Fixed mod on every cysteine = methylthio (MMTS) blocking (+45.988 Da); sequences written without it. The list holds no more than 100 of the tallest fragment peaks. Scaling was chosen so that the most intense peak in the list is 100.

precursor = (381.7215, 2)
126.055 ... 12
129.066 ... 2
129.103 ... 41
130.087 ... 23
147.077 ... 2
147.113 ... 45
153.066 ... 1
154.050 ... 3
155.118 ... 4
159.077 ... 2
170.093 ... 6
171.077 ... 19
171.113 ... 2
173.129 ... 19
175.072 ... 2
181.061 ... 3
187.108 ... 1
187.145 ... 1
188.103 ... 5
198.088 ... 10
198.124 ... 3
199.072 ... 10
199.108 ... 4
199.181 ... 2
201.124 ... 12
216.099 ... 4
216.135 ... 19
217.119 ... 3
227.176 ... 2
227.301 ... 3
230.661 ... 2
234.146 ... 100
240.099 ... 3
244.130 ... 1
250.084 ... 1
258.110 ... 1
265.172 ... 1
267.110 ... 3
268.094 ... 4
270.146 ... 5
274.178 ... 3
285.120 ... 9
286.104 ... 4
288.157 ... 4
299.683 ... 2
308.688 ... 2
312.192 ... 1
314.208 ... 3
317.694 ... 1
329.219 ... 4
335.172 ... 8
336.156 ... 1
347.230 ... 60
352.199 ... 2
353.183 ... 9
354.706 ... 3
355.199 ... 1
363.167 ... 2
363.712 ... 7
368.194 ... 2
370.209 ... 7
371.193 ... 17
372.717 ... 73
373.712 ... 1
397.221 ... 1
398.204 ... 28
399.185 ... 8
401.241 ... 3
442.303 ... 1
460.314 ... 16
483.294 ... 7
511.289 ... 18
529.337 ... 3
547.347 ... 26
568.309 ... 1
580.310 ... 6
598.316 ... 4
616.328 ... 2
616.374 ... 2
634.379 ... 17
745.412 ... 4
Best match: QSSLLSK
Certainty: almost certain, 99%
Modified residues: none
Elemental formula: C32H59N9O12
Calculated mass: 761.4283 Da
Intensity explained: 79%
Cleavages seen: 6 of 6
Observed mass: 761.428 Da
Marked peaks: 129.103 -> y1-H2O, 130.087 -> y1-NH3, 147.077 -> int SS-CO, 147.113 -> y1, 173.129 -> int SL-CO, 175.072 -> int SS, 188.103 -> a2, 198.088 -> b2-H2O, 199.072 -> b2-NH3, 199.181 -> int LL-CO, 201.124 -> int SL, 216.099 -> b2, 216.135 -> y2-H2O, 217.119 -> y2-NH3, 227.176 -> int LL, 230.661 -> y4^2, 234.146 -> y2, 265.172 -> y5-H2O^2, 270.146 -> int SSL-H2O, 274.178 -> y5^2, 285.120 -> b3-H2O, 286.104 -> b3-NH3, 288.157 -> int SSL, 308.688 -> y6-H2O^2, 314.208 -> int SLL, 317.694 -> y6^2, 329.219 -> y3-H2O, 347.230 -> y3, 372.717 -> parent-H2O^2, 398.204 -> b4-H2O, 399.185 -> b4-NH3, 401.241 -> int SSLL, 442.303 -> y4-H2O, 460.314 -> y4, 511.289 -> b5-H2O, 529.337 -> y5-H2O, 547.347 -> y5, 598.316 -> b6-H2O, 616.328 -> b6, 616.374 -> y6-H2O, 634.379 -> y6

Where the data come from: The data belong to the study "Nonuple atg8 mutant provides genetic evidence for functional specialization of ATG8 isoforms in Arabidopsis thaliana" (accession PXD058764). Source species: Arabidopsis thaliana. The sample: strain: Col-0; material: seedlings, 7-day-old; extract: streptavidin pull-down of biotinylated proteins, on-bead trypsin digest. The protease used was trypsin. Fragmentation by HCD; spectra measured on Orbitrap Exploris 480.